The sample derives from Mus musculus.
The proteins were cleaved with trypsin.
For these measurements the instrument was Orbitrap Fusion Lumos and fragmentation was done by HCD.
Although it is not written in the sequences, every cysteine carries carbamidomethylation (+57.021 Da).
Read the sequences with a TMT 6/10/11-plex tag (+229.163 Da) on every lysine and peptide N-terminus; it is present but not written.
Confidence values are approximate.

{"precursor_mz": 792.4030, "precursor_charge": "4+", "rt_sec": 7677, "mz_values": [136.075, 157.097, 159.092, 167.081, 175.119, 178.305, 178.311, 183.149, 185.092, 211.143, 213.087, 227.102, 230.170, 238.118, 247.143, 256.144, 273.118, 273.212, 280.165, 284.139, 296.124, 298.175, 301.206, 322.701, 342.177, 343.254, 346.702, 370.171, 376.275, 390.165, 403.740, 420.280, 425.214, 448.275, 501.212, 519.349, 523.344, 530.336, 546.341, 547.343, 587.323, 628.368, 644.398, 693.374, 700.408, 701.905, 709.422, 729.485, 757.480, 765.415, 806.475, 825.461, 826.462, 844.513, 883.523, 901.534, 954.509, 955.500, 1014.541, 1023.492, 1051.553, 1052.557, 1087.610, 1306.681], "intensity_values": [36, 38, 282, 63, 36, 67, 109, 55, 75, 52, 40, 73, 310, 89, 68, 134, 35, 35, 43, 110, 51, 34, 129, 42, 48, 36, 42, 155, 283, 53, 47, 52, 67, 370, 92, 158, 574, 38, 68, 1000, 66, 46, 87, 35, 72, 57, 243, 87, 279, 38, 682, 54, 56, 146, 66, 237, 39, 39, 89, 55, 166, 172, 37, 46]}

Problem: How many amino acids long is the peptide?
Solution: A total of 24 residues.

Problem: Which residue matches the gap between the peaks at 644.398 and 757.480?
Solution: The gap equals 113.082 and corresponds to leucine or isoleucine (L/I), which has a residue mass of 113.084.

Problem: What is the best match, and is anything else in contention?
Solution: AFVPISGWNGDNMLEPSANMPWFK, 0.99

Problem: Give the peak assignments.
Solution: internal PS-CO at 157.097 | immonium W at 159.092 | internal PS-H2O at 167.081 | internal PI-CO at 183.149 | internal PS at 185.092 | internal PI at 211.143 | internal EP at 227.102 | cleaved tag at 230.170 | internal FV at 247.143 | internal PW-CO at 256.144 | internal SAN at 273.118 | a1+ at 273.212 | internal PIS-H2O at 280.165 | internal PW at 284.139 | internal PIS at 298.175 | b1+ at 301.206 | y3-NH3++ at 346.702 | internal PSAN at 370.171 | y1+ at 376.275 | y4++ at 403.740 | a2+ at 420.280 | b2+ at 448.275 | internal PSANM at 501.212 | a3+ at 519.349 | y2+ at 523.344 | b3+ at 547.343 | b4+ at 644.398 | y3+ at 709.422 | a5+ at 729.485 | b5+ at 757.480 | y4+ at 806.475 | b6+ at 844.513 | b7-H2O+ at 883.523 | b7+ at 901.534 | y6+ at 1051.553 | y6+ 13C at 1052.557 | b8+ at 1087.610 | y9+ at 1306.681